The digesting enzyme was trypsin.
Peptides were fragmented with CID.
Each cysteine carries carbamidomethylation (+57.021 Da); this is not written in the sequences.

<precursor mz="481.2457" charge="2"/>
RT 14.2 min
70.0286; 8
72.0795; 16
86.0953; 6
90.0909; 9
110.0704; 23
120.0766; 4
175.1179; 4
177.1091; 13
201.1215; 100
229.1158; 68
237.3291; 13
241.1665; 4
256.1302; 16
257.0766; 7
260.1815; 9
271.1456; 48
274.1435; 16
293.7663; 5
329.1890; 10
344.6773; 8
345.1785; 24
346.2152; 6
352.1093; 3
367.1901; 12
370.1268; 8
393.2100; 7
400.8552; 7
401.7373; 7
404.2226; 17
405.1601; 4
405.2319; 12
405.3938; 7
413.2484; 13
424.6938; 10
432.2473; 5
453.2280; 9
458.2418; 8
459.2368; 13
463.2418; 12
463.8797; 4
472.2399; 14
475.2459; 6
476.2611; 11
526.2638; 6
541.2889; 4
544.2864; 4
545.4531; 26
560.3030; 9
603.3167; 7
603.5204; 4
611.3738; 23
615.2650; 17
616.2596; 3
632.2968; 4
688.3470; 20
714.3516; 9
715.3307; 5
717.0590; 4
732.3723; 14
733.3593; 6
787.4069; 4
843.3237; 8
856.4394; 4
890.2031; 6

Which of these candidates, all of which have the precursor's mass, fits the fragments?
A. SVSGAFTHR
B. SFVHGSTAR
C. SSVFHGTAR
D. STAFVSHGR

C fits best. Matched b and y ion counts: 5 for A, 1 for B, 8 for C and 1 for D.

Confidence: 0.98
Peak identities:
72.0795	Imm-V
110.0704	Imm-H
175.1179	y1+
256.1302	b3-H2O+
271.1456	y5++
274.1435	b3+
329.1890	y3-H2O+
344.6773	y6++
404.2226	y4+
472.2399	p-H2O++
541.2889	y5+
688.3470	y6+
787.4069	y7+
856.4394	y8-H2O+